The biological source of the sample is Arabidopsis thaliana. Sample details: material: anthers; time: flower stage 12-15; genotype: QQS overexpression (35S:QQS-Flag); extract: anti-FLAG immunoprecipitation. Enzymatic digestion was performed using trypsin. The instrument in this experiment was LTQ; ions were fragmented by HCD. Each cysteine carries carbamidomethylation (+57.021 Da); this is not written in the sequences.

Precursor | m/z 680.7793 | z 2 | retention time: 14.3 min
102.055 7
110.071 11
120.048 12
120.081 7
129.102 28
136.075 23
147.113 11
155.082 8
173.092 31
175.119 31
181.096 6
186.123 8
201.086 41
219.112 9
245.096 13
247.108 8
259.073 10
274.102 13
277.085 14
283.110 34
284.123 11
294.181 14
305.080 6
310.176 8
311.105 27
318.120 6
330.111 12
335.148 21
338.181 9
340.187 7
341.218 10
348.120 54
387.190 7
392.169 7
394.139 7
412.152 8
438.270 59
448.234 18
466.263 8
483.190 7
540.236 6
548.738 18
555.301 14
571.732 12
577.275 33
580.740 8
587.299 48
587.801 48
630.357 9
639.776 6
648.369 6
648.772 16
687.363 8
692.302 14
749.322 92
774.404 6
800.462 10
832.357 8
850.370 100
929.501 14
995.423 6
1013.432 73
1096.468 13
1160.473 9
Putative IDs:
  AEM(+15.99)YTGDEICR (confidence 99%)
Elemental formula: C54H85N15O22S2
Calculated monoisotopic mass: 1359.5435 Da
Precursor mass error: +0.4 ppm
Residues whose order the peaks leave open: A1-E2
Annotated peaks: 175.119 [y1] | 335.148 [y2] | 448.234 [y3] | 577.275 [y4] | 692.302 [y5] | 749.322 [y6] | 850.370 [y7] | 1013.432 [y8] | 1160.473 [y9] | 580.740 [y9++] | 201.086 [b2] | 348.120 [b3] | 318.120 [y2-NH3] | 832.357 [y7-H2O] | 995.423 [y8-H2O] | 1096.468 [y9-CH4SO] | 548.738 [y9-CH4SO++] | 571.732 [y9-H2O++] | 284.123 [b3-CH4SO] | 330.111 [b3-H2O] | 173.092 [a2] | 259.073 [internal EM(+15.99)-H2O] | 274.102 [internal TGD] | 277.085 [internal EM(+15.99)] | 283.110 [internal M(+15.99)Y-CO] | 311.105 [internal M(+15.99)Y] | 394.139 [internal M(+15.99)YT-H2O] | 412.152 [internal M(+15.99)YT] | 102.055 [E immonium] | 136.075 [Y immonium]